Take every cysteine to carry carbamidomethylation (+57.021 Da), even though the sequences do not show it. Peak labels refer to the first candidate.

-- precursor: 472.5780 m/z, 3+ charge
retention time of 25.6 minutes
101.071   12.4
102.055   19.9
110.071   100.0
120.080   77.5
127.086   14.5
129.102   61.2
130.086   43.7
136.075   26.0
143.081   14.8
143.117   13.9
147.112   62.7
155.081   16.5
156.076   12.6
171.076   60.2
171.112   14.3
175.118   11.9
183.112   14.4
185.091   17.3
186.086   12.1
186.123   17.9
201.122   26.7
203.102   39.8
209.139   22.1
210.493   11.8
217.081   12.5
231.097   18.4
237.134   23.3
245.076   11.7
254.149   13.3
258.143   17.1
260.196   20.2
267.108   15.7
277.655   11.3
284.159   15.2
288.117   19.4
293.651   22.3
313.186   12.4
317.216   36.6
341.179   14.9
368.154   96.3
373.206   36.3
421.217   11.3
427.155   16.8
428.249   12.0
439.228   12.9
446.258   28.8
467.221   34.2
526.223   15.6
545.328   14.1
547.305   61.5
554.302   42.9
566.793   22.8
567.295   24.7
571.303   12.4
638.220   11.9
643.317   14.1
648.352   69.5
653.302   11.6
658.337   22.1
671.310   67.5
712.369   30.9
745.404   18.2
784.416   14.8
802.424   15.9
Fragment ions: Imm-H = 110.071; b3 = 368.154; Imm-F = 120.080; y6 = 648.352; b6 = 671.310; y1 = 147.112; y5 = 547.305; y1-H2O = 129.102; y1-NH3 = 130.086; a2 = 203.102; y3 = 317.216; y7^2 = 373.206; b4 = 467.221; y4 = 446.258; HV internal = 237.134; HV-CO internal = 209.139; y2 = 260.196; Imm-E = 102.055; TEG internal = 288.117; b2 = 231.097; y7 = 745.404; GP internal = 155.081; y8 = 802.424; EH internal = 267.108; y8-H2O = 784.416; GP-CO internal = 127.086; GI internal = 171.112; a6 = 643.317; GI-CO internal = 143.117; a4 = 439.228; y4-H2O = 428.249; b6-H2O = 653.302
Best candidate: TEHVFGPTTEGIK, 99%
Monoisotopic mass: 1414.7092 Da
Precursor error: +2.1 ppm
Cleavages seen: 11 of 12
Neutral mass: 1414.712 Da
Order not shown by the fragments: T1-E2

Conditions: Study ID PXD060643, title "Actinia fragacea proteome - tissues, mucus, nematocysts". Sample from Actinia fragacea. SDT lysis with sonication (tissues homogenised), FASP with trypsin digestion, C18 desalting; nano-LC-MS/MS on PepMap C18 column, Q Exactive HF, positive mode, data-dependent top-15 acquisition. Peptides were generated by digestion with trypsin. Tandem mass spectra were obtained on Q Exactive HF.